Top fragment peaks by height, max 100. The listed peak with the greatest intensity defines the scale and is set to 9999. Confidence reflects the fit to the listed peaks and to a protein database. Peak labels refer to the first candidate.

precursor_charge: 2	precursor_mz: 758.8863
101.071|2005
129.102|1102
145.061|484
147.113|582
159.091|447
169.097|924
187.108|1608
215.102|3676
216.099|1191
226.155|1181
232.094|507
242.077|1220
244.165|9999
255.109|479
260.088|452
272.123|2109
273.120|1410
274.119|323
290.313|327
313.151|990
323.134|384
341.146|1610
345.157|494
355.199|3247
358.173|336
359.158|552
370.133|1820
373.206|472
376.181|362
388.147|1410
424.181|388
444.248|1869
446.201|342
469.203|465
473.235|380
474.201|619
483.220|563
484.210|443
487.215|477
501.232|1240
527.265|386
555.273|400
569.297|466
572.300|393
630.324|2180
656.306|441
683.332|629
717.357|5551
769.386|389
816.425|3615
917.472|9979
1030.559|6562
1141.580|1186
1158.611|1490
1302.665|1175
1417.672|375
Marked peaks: 147.113 (y1 +K); 244.165 (y2 +P); 373.206 (y3 +E); 444.248 (y4 +A); 630.324 (y5 +W); 717.357 (y6 +S); 816.425 (y7 +V); 917.472 (y8 +T); 1030.559 (y9 +L); 1158.611 (y10 +Q); 1302.665 (y12 +GS); 215.102 (b2 +VD); 272.123 (b3 +G); 359.158 (b4 +S); 487.215 (b5 +Q); 129.102 (y1-H2O); 226.155 (y2-H2O); 355.199 (y3-H2O); 1141.580 (y10-NH3); 341.146 (b4-H2O); 469.203 (b5-H2O); 683.332 (b7-H2O); 187.108 (a2); 145.061 (int. GS); 216.099 (int. SQ); 242.077 (int. DGS-H2O); 255.109 (int. GSQ-H2O); 260.088 (int. DGS); 273.120 (int. GSQ); 274.119 (int. SW); 345.157 (int. SWA); 388.147 (int. DGSQ); 474.201 (int. SWAE); 101.071 (immonium Q); 159.091 (immonium W)
Interpretation: VDGSQLTVSWAEPK [very high]
Explained intensity: 86% | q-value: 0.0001 | Observed mass: 1515.758 Da | Stretches of unproven order: V1-D2

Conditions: For digestion, trypsin was used. For these measurements the instrument was Q Exactive.